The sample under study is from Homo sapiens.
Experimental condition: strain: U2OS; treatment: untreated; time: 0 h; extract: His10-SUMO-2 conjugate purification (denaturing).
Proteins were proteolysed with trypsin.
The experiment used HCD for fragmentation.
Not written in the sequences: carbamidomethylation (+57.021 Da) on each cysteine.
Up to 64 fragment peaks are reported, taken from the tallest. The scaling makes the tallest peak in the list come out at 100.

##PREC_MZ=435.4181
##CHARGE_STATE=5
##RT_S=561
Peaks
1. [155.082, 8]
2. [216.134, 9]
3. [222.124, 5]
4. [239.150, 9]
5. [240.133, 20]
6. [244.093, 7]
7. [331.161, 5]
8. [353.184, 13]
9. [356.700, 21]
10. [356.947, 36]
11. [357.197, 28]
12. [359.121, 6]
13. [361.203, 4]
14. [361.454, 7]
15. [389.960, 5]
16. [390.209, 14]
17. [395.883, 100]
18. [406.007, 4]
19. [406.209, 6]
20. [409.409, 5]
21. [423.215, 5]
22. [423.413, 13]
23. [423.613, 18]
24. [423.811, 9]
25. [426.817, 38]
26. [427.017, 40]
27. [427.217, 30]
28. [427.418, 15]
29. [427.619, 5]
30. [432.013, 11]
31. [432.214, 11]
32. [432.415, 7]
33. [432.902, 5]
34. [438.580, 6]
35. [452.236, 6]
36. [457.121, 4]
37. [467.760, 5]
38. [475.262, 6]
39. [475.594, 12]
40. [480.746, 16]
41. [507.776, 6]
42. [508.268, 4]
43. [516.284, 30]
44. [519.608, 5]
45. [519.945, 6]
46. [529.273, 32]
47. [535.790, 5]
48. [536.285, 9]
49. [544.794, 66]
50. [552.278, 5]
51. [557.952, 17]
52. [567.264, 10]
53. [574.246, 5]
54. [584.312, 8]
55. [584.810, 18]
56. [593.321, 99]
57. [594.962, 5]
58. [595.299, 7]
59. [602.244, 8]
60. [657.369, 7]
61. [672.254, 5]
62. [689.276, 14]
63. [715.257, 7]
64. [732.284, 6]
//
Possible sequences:
- (carb)-SKDQDDQKPGPSERSRATK (probable)
Mods: carbamylation on the N-terminus
Chemical formula: C86H145N31O35
Matched intensity: 47%
Bond coverage: 9 of 18
Protein match: Scaffold attachment factor B1 (SAFB, Q15424)
Species: Homo sapiens
Measured neutral mass: 2172.054 Da
Residues the ladder does not order: K2-Q4, S12-K19
Fragment matches:
- int. PG, 155.082
- int. DQ, 244.093
- int. DQD, 359.121
- y11+++, 395.883
- y18^5, 409.409
- precursor-NH3^5, 432.013
- precursor-NH3^5 isotope, 432.214
- precursor-NH3^5 2nd isotope, 432.415
- y12+++, 438.580
- y8++, 467.760
- y9++, 516.284
- y14+++, 519.608
- y14+++ isotope, 519.945
- y10-H2O++, 535.790
- y10-NH3++, 536.285
- y10++, 544.794
- y15+++, 557.952
- y11-H2O++, 584.312
- y11-NH3++, 584.810
- y11++, 593.321
- y12++, 657.369
- b6-NH3, 715.257
- b6, 732.284